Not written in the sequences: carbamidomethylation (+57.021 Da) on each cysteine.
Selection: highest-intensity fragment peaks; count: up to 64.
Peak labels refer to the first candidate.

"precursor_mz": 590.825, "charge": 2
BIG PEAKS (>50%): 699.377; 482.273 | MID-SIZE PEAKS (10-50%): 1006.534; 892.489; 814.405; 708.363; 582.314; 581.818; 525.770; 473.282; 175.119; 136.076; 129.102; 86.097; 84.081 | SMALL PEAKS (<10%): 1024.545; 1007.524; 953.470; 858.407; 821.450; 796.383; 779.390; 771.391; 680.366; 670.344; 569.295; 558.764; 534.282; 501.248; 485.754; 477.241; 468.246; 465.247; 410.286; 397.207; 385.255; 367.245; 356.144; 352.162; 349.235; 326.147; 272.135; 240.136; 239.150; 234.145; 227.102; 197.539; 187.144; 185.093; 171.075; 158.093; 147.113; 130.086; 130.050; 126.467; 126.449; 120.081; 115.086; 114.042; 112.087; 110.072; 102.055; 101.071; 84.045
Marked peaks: Imm-E-H2O = 84.045 | Imm-L/I = 86.097 | Imm-E = 102.055 | Imm-R-NH3 = 112.087 | y1-NH3+ = 158.093 | y1+ = 175.119 | internal PE = 227.102 | y2-NH3+ = 272.135 | b3-H2O+ = 349.235 | b3+ = 367.245 | b4-NH3+ = 465.247 | y4+ = 473.282 | y8-NH3++ = 477.241 | b4+ = 482.273 | y8++ = 485.754 | y9-NH3++ = 525.770 | y9++ = 534.282 | prec-H2O++ = 581.818 | prec-NH3++ = 582.314 | y6+ = 699.377 | b6+ = 708.363 | y7+ = 814.405 | b7+ = 821.450 | b8+ = 892.489 | y8-NH3+ = 953.470 | b9+ = 1006.534
Possible identities:
* LPRDPEIANR - 99%
Bond coverage: 8 of 9; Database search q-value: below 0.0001; Order taken from the database: P5-E6

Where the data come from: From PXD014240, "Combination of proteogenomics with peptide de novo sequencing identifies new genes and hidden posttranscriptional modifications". Sample species: Sordaria macrospora. Conditions of this sample: strain: R19027 (wild type); genotype: wild type; genome: PRJNA391581; material: mycelium; time: 7 days; medium: BMM liquid medium; method: trypsin digestion, pH 8. enzyme=trypsin.